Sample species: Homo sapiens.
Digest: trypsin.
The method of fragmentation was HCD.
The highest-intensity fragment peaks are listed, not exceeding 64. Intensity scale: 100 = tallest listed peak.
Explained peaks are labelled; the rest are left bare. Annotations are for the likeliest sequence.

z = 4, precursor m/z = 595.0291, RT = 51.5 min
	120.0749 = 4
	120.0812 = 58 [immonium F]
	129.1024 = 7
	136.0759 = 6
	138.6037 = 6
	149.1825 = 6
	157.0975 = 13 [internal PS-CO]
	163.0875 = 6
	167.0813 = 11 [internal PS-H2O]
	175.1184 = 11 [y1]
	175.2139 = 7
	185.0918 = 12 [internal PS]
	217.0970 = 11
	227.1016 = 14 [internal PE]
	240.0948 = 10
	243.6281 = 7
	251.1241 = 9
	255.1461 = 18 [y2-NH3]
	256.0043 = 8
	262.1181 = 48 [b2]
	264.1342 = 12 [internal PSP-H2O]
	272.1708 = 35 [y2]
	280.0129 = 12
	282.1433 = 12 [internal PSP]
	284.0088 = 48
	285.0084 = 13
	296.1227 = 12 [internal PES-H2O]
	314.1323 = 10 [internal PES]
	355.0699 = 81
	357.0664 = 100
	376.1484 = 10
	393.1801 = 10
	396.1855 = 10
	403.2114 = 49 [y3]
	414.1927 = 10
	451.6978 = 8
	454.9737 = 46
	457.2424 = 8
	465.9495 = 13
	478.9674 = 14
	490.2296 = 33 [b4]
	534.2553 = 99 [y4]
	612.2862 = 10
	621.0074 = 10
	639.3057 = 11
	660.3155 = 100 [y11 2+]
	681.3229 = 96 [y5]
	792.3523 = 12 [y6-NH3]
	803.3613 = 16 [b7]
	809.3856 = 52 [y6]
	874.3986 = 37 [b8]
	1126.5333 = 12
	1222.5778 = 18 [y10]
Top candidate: FNLDPESAPSPPSTQQFMMPR 0.99
Mods: none | Molecular formula: C104H157N27O33S2 | Error: -0.2 ppm | Explained intensity: 60% | Backbone bonds with an ion: 12 of 20 | Species: Homo sapiens | Neutral mass: 2376.087 Da